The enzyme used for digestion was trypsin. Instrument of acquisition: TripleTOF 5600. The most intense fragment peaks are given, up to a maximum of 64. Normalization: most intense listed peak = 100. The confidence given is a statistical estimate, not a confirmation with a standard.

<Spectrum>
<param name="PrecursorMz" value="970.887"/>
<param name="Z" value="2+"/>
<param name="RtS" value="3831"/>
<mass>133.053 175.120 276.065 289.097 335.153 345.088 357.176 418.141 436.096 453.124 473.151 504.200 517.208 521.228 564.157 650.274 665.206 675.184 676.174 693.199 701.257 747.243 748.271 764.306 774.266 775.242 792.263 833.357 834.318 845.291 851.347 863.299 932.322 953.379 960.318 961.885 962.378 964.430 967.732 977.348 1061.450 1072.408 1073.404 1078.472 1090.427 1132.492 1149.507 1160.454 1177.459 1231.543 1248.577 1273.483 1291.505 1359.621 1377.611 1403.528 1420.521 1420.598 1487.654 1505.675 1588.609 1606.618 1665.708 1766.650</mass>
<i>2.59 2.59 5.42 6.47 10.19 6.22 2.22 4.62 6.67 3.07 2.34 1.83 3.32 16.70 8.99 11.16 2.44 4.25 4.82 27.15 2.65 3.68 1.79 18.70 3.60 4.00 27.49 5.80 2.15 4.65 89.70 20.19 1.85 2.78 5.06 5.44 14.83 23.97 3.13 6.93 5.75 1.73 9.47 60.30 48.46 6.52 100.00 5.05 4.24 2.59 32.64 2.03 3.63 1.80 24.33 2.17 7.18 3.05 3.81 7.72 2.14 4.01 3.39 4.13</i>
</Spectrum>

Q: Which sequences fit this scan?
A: DC(+57.02)C(+57.02)QEVANISNEWC(+57.02)R
Certainty: 0.99
Close rivals: -

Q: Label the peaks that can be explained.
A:
* 1149.507 = y9
* 851.347 = y6
* 1078.472 = y8
* 1090.427 = b9
* 1248.577 = y10
* 792.263 = b6
* 693.199 = b5
* 1377.611 = y11
* 964.430 = y7
* 863.299 = b7
* 764.306 = y5
* 521.228 = y3
* 962.378 = p-NH3²⁺
* 650.274 = y4
* 335.153 = y2
* 1073.404 = b9-NH3
* 564.157 = b4
* 1505.675 = y12
* 977.348 = b8
* 436.096 = b3
* 1132.492 = y9-NH3
* 289.097 = int C(+57.02)Q
* 833.357 = y13²⁺
* 1061.450 = y8-NH3
* 961.885 = p-H2O²⁺
* 276.065 = b2
* 960.318 = b8-NH3
* 676.174 = b5-NH3
* 845.291 = b7-H2O
* 418.141 = int C(+57.02)QE
* 675.184 = b5-H2O
* 1177.459 = b10
* 1766.650 = b14
* 1606.618 = b13
* 775.242 = b6-NH3
* 1487.654 = y12-H2O
* 1291.505 = b11
* 774.266 = b6-H2O
* 1665.708 = y13
* 517.208 = int C(+57.02)QEV
* 175.120 = y1
* 1231.543 = y10-NH3
* 357.176 = int QEV
* 1403.528 = b12-NH3
* 834.318 = y6-NH3
* 1588.609 = b13-H2O
* 1273.483 = b11-H2O
* 504.200 = y3-NH3
* 1359.621 = y11-H2O
* 1072.408 = b9-H2O

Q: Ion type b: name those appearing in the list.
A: b2, b3, b4, b5, b6, b7, b8, b9, b10, b11, b13 and b14.

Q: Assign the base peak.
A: The ion at m/z 1149.507 is y9, corresponding to the last 9 residues (ANISNEWCR), charge 1+.

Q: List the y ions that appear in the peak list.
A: y1, y2, y3, y4, y5, y6, y7, y8, y9, y10, y11, y12 and y13.